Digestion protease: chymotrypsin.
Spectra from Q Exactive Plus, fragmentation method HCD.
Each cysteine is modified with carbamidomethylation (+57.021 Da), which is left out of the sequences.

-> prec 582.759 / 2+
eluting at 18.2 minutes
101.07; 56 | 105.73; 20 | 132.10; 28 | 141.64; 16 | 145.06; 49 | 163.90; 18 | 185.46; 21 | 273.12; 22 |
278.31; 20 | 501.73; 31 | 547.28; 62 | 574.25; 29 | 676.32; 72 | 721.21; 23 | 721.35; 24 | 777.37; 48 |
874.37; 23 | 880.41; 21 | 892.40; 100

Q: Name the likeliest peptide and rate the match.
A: SGQDTEDRSGL
Probability correct: 0.99

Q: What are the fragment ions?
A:
101.07 → imm(Q)
132.10 → y1
145.06 → b2
273.12 → b3
501.73 → y9-H2O++
547.28 → y5
574.25 → precursor-NH3++
676.32 → y6
777.37 → y7
874.37 → y8-H2O
892.40 → y8

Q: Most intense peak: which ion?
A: For m/z 892.40, the assignment is y8: the last 8 residues (DTEDRSGL), charge 1+.

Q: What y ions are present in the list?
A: y1, y5, y6, y7 and y8.

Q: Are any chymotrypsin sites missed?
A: None.

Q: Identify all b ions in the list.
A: b2 and b3.